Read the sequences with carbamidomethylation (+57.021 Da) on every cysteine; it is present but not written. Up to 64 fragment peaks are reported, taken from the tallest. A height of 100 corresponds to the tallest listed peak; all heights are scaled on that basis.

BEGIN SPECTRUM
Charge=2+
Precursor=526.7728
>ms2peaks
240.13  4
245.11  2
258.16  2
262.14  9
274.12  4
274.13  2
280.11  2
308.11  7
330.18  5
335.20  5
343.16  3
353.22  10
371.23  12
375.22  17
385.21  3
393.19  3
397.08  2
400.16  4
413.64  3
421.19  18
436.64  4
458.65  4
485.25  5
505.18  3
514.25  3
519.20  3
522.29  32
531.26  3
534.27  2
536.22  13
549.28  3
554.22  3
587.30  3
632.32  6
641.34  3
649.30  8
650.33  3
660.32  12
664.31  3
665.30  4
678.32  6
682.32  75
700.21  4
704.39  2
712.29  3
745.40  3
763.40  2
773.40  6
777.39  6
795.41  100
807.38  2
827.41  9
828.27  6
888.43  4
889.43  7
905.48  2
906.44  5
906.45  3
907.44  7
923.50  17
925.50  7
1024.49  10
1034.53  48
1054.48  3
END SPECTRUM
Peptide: EKLCFLDK - 99%
Chemical formula: C47H77N11O14S
Monoisotopic mass: 1051.5372 Da
Intensity explained: 65%
Bond coverage: 7 of 7
Organism: Mus musculus
Order not shown by the fragments: none
Labelled peaks: 240.13 (b_2-H2O) | 245.11 (y_2-NH3) | 262.14 (y_2) | 274.12 (internal LC) | 308.11 (internal CF) | 353.22 (b_3-H2O) | 371.23 (b_3) | 375.22 (y_3) | 421.19 (internal LCF) | 522.29 (y_4) | 531.26 (b_4) | 534.27 (internal LCFL) | 536.22 (internal CFLD) | 549.28 (internal KLCF) | 650.33 (a_5) | 660.32 (b_5-H2O) | 664.31 (y_5-H2O) | 678.32 (b_5) | 682.32 (y_5) | 773.40 (b_6-H2O) | 777.39 (y_6-H2O) | 795.41 (y_6) | 888.43 (b_7-H2O) | 905.48 (y_7-H2O) | 906.44 (b_7) | 923.50 (y_7)

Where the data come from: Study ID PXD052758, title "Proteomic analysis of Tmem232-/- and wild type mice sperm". Sample from Mus musculus. The study asks how loss of the transmembrane protein TMEM232 causes immotile, malformed sperm and male infertility in mice. Sperm from caudal epididymides of three Tmem232 knockout and three wild-type adult mice were compared by TMT-labelled quantitative proteomics. The sample: material: sperm from caudal epididymis; time: 8 weeks old; multiplexed genotypes: Tmem232 knockout and wild type. Enzymatic digestion was performed using trypsin. Run on timsTOF Pro. The software merged each recognised isotope cluster into one peak at charge 1.